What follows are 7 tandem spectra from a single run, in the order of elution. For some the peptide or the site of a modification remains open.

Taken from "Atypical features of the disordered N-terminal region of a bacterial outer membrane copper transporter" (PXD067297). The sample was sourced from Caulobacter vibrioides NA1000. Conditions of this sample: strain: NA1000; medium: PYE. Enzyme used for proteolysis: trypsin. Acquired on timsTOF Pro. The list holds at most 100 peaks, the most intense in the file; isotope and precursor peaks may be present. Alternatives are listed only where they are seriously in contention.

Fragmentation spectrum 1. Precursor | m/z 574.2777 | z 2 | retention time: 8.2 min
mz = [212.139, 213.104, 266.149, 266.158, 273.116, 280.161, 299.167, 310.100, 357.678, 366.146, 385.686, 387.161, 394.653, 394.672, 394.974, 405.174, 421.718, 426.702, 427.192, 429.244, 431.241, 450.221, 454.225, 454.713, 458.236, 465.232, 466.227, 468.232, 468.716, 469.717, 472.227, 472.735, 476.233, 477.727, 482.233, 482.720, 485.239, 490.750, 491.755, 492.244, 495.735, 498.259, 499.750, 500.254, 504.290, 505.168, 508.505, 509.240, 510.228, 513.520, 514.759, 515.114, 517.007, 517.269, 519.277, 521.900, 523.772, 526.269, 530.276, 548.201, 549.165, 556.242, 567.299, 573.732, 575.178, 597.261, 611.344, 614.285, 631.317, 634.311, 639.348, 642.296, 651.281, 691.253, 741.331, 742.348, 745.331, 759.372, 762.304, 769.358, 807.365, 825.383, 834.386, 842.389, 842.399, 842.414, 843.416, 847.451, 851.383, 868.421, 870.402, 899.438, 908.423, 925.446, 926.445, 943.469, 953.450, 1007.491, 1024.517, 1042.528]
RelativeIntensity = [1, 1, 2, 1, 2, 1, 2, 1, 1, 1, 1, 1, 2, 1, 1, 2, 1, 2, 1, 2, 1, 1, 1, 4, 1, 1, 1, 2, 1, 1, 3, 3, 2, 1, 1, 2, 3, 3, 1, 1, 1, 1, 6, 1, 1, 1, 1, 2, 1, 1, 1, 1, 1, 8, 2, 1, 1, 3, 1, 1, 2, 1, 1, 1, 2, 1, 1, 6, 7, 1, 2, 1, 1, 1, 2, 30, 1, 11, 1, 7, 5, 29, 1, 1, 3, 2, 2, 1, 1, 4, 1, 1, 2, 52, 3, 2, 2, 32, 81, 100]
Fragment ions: no ion series assigned
Call: no peptide assigned
Precursor neutral mass: 1146.541 Da

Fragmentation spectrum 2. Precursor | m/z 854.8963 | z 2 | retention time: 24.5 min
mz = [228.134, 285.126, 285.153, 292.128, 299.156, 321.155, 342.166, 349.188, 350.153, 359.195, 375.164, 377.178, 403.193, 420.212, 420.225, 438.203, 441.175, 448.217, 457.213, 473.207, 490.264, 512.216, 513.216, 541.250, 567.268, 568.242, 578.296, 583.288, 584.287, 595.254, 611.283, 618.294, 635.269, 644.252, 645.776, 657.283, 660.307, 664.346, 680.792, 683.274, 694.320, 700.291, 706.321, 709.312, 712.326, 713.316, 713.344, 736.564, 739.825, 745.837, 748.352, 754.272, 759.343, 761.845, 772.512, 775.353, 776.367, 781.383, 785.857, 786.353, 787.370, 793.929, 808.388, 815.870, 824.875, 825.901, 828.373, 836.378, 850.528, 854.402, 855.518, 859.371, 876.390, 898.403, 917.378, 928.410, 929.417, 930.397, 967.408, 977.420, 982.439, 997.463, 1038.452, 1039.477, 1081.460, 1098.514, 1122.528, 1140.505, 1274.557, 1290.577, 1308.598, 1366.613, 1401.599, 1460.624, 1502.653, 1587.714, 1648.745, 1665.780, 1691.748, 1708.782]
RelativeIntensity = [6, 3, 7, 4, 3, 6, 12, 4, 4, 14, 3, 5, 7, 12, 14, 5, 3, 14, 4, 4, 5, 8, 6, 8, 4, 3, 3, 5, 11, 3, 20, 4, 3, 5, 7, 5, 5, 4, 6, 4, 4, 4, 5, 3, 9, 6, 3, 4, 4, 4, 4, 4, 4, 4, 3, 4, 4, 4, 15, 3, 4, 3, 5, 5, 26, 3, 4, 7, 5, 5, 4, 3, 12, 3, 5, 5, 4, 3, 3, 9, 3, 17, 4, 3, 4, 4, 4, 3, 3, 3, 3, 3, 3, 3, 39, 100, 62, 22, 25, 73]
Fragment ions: no ion series assigned
Call: no reliable match
Precursor neutral mass: 1707.778 Da

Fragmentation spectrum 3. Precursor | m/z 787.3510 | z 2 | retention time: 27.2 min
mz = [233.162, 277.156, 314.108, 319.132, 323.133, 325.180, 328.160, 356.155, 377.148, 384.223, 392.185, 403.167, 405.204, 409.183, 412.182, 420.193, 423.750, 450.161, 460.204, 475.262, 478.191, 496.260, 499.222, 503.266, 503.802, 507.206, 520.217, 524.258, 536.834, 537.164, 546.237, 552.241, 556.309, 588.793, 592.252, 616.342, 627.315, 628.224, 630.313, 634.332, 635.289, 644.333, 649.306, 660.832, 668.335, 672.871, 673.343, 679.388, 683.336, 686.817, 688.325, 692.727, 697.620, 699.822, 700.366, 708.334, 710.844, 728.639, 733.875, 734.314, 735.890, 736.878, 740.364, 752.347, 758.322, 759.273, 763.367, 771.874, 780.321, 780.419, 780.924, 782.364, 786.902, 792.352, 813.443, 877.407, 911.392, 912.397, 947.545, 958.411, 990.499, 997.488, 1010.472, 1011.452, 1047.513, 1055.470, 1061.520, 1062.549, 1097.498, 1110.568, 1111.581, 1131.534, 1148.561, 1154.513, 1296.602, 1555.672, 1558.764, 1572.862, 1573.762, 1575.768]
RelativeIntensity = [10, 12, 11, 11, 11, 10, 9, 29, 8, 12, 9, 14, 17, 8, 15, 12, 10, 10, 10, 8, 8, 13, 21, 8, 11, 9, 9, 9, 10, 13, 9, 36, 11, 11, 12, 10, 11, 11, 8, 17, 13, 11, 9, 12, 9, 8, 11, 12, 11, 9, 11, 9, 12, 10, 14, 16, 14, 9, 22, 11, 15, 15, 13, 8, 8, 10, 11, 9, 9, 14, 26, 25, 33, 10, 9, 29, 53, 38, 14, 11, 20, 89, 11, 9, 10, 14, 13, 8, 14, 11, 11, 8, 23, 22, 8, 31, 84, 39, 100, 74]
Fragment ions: no ion series assigned
Call: unassigned
Precursor neutral mass: 1572.687 Da

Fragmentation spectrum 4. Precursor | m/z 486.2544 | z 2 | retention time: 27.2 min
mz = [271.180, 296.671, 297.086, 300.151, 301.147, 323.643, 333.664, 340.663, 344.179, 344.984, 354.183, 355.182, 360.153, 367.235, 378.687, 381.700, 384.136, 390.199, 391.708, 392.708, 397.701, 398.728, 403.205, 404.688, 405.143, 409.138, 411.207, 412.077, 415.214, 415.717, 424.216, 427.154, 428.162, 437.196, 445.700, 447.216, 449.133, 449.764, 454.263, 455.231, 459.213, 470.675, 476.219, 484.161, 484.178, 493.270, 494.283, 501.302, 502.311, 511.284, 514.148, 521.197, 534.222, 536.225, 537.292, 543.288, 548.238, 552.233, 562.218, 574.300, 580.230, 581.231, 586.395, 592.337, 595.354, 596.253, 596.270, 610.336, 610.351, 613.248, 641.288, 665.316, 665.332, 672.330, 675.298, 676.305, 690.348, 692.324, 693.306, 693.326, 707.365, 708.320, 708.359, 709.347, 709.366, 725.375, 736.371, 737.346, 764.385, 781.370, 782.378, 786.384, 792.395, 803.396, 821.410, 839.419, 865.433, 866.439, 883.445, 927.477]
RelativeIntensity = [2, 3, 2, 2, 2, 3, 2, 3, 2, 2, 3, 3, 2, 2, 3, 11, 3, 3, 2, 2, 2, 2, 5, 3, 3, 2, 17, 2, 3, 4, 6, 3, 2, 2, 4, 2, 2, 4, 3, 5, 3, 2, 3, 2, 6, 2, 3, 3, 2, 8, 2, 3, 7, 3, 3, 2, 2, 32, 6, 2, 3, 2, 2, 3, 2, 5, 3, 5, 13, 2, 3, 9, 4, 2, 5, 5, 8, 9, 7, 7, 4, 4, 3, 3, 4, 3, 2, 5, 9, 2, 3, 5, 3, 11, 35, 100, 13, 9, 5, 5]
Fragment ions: no ion series assigned
Call: unknown
Precursor neutral mass: 970.494 Da

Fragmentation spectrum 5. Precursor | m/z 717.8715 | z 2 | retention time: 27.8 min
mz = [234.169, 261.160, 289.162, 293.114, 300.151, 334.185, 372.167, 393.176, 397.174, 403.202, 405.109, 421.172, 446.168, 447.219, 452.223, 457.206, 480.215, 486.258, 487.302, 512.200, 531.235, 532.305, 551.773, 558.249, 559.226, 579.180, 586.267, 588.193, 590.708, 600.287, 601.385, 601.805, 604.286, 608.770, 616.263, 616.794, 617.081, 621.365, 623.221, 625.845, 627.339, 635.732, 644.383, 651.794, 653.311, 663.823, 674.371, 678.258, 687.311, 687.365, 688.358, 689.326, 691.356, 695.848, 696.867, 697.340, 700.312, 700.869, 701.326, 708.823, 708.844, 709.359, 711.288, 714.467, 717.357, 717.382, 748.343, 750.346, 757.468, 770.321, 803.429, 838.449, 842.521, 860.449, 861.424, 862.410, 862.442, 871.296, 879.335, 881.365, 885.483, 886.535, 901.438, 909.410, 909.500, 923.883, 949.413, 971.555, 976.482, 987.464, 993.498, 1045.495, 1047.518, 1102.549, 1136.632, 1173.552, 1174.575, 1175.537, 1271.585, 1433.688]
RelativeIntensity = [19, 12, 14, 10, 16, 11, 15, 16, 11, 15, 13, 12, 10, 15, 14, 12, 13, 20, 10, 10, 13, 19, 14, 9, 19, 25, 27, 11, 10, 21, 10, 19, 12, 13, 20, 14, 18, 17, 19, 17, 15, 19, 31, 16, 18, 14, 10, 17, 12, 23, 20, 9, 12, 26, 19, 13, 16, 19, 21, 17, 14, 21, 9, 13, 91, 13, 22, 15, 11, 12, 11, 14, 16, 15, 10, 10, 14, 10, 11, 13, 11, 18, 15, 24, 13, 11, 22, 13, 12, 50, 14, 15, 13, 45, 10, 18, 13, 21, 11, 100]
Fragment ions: no ion series assigned
Call: not identified
Precursor neutral mass: 1433.728 Da

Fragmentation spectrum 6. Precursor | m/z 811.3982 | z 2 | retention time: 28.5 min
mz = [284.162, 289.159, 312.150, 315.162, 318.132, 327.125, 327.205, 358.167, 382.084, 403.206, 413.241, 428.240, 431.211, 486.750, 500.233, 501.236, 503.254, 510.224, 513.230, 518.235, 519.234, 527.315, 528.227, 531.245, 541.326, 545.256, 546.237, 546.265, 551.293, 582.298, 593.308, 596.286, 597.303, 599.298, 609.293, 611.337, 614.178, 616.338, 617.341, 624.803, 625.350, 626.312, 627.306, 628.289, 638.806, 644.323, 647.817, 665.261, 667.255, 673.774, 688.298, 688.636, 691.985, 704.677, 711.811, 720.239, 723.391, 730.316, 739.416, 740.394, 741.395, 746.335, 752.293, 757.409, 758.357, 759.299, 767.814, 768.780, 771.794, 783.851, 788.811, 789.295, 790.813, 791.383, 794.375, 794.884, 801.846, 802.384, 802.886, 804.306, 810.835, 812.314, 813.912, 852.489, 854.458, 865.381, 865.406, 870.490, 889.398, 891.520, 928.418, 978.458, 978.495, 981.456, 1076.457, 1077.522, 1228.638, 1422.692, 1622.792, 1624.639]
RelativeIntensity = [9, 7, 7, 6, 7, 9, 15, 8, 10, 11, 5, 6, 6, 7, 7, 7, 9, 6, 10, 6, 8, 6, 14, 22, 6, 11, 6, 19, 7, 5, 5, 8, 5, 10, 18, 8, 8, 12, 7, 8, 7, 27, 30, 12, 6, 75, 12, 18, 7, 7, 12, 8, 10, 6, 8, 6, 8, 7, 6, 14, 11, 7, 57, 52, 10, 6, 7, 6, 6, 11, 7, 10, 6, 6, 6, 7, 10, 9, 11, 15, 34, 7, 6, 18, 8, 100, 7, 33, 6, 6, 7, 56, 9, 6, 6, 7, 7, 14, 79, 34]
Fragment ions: no ion series assigned
Call: no reliable match
Precursor neutral mass: 1620.782 Da

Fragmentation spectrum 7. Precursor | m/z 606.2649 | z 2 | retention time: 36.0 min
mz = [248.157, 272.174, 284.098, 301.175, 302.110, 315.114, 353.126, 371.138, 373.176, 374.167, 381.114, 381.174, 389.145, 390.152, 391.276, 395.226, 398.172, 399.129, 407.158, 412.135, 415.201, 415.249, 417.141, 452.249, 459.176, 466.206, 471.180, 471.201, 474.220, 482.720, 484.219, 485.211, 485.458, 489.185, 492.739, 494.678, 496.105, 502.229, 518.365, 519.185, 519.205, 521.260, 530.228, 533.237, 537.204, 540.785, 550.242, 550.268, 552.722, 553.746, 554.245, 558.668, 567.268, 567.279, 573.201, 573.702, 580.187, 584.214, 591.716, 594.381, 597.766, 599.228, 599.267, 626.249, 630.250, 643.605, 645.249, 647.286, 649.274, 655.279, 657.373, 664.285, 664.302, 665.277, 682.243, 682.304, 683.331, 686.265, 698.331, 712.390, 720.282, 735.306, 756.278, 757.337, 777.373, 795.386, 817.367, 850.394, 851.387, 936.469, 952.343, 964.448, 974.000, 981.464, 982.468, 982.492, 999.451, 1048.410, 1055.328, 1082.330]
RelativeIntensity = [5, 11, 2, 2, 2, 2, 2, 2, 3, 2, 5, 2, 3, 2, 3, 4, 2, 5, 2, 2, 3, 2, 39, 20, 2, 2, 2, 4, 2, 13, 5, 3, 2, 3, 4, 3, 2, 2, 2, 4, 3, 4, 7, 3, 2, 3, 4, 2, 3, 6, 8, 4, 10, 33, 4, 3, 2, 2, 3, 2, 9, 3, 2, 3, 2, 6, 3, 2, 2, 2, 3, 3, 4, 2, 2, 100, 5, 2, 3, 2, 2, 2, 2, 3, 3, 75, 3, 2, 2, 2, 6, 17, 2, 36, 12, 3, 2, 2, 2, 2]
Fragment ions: no ion series assigned
Call: none found
Precursor neutral mass: 1210.515 Da
Seems to contain ions of: DDWIDNGFTK, 2+, precursor 605.77. Ions: y_3 395.226, b_3 417.141, y_4 452.249, b_4 530.228, b_5 645.249